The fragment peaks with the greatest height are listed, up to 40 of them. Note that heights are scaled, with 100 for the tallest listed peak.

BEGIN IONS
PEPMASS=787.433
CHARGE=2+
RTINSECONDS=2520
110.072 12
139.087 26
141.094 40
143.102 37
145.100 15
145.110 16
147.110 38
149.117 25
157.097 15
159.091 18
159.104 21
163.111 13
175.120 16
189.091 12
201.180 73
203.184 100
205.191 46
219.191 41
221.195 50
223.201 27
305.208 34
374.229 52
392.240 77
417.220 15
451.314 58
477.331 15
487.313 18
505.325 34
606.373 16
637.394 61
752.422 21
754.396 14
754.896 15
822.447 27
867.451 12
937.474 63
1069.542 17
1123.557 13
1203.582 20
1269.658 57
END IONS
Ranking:
* [+304.2054]-SITTDDWK[+304.2054] (confidence 0.99)
Modified residues: an iTRAQ 8-plex tag on the N-terminus and an iTRAQ 8-plex tag on K8 | Elemental formula: C56[13C]14H112N16[15N]2O22 | Theoretical neutral mass: 1572.8609 Da | Precursor neutral mass: 1572.851 Da | Order not shown by the fragments: none
Explained peaks: immonium W = 159.091, b(1) = 392.240, y(1) = 451.314, a(2) = 477.331, b(2)-H2O = 487.313, b(2) = 505.325, b(3) = 606.373, y(2) = 637.394, y(3) = 752.422, b(5) = 822.447, y(4) = 867.451, b(6) = 937.474, y(6) = 1069.542, b(7) = 1123.557

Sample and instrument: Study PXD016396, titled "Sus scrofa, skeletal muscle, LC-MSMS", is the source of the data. Species of origin: Sus scrofa domesticus. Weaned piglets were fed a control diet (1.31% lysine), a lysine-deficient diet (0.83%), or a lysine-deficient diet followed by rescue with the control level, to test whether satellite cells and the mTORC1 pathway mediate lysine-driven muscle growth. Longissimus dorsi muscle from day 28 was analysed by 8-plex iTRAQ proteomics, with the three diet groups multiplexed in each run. The sample: run type: fraction series; strain: Duroc x Landrace x Large White crossbred; material: longissimus dorsi skeletal muscle; multiplexed diets: control (1.31% lysine), lysine deficiency (0.83% lysine), lysine rescue, pooled reference; fraction: 10. Protease: trypsin. Which instrument and fragmentation? Orbitrap Fusion and HCD.